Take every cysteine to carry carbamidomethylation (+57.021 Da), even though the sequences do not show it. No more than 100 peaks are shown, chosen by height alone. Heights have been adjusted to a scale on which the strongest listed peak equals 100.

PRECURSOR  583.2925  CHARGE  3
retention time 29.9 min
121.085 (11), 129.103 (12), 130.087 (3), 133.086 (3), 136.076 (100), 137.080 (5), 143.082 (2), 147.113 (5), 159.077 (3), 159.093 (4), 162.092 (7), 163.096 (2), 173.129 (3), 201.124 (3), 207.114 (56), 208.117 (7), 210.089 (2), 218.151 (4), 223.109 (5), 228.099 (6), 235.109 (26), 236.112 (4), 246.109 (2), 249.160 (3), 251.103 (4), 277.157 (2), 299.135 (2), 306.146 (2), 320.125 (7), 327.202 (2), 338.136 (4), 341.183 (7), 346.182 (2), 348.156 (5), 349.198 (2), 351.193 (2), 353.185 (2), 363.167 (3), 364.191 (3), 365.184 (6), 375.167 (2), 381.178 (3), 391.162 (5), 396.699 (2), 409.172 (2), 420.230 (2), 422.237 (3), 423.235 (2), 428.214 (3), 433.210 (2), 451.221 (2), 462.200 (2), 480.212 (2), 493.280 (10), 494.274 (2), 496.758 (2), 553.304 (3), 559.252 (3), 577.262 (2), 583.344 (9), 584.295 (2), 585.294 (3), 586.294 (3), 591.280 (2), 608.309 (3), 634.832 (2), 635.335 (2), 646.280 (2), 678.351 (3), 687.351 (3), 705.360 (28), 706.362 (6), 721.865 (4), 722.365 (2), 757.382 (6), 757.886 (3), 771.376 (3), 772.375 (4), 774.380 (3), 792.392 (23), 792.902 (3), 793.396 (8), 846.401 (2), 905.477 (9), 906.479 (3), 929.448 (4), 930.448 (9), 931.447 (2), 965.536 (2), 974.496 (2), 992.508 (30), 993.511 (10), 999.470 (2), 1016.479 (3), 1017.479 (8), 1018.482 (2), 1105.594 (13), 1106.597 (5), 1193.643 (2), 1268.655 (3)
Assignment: YAASSYLSLSPDKW(+31.99)K
Est. probability: 90%
Modified residues: dioxidation on W14
Calculated monoisotopic mass: 1746.8465 Da
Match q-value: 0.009
Residues the ladder does not order: Y1-A2
Fragment annotation: y1-H2O at 129.103; y1-NH3 at 130.087; imm. Y at 136.076; imm. Y 13C at 137.080; int AA at 143.082; y1 at 147.113; int AS at 159.077; imm. W at 159.093; int LS-CO at 173.129; int LS at 201.124; a2 at 207.114; a2 13C at 208.117; int SY-CO at 223.109; int ASS-H2O at 228.099; b2 at 235.109; b2 13C at 236.112; int ASS at 246.109; int YL-CO at 249.160; int SY at 251.103; int YL at 277.157; b3 at 306.146; int SSY-H2O at 320.125; int SSY at 338.136; int PDK at 341.183; y2-NH3 at 348.156; y5^2 at 353.185; int SYL at 364.191; y2 at 365.184; b4-H2O at 375.167; y6^2 at 396.699; int ASSY at 409.172; int SPDK at 428.214; int SSYL at 451.221; b5-H2O at 462.200; b5 at 480.212; y3 at 493.280; y8^2 at 496.758; y9^2 at 553.304; int PDKW(+31.99) at 559.252; y4-NH3 at 591.280; y4 at 608.309; y10^2 at 634.832; y10^2 13C at 635.335; y11^2 at 678.351; y5-H2O at 687.351; y5 at 705.360; y5 13C at 706.362; y12^2 at 721.865; y12^2 13C at 722.365; y13^2 at 757.382; y13^2 13C at 757.886; y6-H2O at 774.380; y6 at 792.392; y6 13C at 793.396; y7 at 905.477; y7 13C at 906.479; y8-H2O at 974.496; y8 at 992.508; y8 13C at 993.511; y9 at 1105.594; y9 13C at 1106.597; y10 at 1268.655

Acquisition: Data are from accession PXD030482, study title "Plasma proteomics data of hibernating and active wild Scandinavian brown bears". Sample source (organism): Ursus arctos arctos. Sample details: material: blood plasma (EDTA); extract: 50K MWCO filter permeate. The peptides come from proteins digested with trypsin. Mass spectrometer: Q Exactive HF. Fragmentation method: HCD.